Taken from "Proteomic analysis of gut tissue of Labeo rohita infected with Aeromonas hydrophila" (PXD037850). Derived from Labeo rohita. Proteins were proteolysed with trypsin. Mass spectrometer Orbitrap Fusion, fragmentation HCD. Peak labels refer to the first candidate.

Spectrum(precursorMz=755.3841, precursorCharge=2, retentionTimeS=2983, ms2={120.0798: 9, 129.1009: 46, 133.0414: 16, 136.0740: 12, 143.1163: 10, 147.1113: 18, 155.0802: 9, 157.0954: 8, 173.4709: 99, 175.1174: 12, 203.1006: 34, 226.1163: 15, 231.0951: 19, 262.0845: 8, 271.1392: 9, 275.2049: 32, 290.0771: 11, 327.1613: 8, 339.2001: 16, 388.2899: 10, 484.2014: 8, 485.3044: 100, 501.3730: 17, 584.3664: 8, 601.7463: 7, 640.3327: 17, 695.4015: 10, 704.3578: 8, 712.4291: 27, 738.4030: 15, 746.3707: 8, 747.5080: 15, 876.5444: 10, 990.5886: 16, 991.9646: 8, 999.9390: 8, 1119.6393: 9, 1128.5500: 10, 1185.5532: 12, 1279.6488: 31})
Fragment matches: y1+ +K (147.1113), y2+ +K (275.2049), y3+ +I (388.2899), y4+ +L (501.3730), y6+ +FV (747.5080), y7+ +E (876.5444), y8+ +N (990.5886), y9+ +E (1119.6393), y10+ +C(cam) (1279.6488), y10++ (640.3327), b2+ +TE (231.0951), y1-H2O+ (129.1009), a2+ (203.1006), precursor-H2O++ (746.3707), imm(F) (120.0798), imm(C(cam)) (133.0414)
Likeliest peptide: TEC(cam)ENEFVLIKK - 99%
Modified residues: carbamidomethylation on C3
Molecular formula: C66H108N16O22S
Monoisotopic mass: 1508.7545 Da
Error: -0.6 ppm
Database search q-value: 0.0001